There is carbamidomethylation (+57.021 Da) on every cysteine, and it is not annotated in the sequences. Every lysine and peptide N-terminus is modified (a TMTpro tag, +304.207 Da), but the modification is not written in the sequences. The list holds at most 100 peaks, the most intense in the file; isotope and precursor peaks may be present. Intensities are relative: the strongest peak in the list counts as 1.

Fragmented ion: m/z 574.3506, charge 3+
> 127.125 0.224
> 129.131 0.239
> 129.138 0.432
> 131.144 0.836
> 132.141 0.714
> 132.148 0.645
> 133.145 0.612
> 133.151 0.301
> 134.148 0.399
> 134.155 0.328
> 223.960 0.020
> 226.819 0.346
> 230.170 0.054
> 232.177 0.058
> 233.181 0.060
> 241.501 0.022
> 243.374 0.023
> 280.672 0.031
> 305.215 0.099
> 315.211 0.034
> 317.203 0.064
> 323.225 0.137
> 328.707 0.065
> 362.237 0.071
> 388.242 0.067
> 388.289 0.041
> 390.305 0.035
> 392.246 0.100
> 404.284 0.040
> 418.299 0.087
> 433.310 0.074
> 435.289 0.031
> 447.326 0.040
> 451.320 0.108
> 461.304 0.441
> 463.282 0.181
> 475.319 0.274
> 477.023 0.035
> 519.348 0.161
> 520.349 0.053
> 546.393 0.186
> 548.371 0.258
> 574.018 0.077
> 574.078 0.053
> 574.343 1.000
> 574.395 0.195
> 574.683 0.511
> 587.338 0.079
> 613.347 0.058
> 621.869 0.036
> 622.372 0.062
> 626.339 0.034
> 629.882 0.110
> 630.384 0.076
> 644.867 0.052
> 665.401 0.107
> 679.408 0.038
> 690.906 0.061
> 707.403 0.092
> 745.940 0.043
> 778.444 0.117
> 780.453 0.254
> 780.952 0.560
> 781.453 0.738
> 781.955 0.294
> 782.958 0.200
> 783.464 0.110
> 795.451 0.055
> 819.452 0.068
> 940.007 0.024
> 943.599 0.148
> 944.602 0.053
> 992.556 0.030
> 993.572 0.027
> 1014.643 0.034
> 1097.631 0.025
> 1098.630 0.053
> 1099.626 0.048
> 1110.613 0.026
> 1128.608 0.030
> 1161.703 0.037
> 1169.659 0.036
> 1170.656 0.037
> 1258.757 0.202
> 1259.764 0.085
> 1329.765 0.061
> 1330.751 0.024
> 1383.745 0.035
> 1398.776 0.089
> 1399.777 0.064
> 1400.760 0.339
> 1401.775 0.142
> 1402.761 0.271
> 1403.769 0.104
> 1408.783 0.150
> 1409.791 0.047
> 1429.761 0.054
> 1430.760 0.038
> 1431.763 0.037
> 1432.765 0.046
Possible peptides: {"SAPFAPAARPK": 0.99}
Mods: only the fixed ones; Formula: C67[13C]14H131N17[15N]4O19; Theoretical neutral mass: 1720.0281 Da; Backbone bonds with an ion: 7 of 10; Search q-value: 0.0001; Measured neutral mass: 1720.030 Da; Order taken from the database: P6-R9
Annotation:
* 127.125 = tag reporter
* 129.131 = tag reporter
* 129.138 = tag reporter
* 131.144 = tag reporter
* 132.141 = tag reporter
* 132.148 = tag reporter
* 133.145 = tag reporter
* 133.151 = tag reporter
* 134.148 = tag reporter
* 134.155 = tag reporter
* 305.215 = whole tag
* 392.246 = b1
* 433.310 = y1-H2O
* 435.289 = a2
* 451.320 = y1
* 463.282 = b2
* 548.371 = y2
* 587.338 = b9²⁺
* 629.882 = y9²⁺
* 630.384 = y9²⁺ iso1
* 665.401 = y10²⁺
* 679.408 = a4
* 707.403 = b4
* 778.444 = b5
* 943.599 = y6
* 944.602 = y6 iso1
* 1014.643 = y7
* 1161.703 = y8
* 1258.757 = y9
* 1259.764 = y9 iso1

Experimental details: Digestion of the proteins employed trypsin. The mass spectrometer was Orbitrap Fusion Lumos.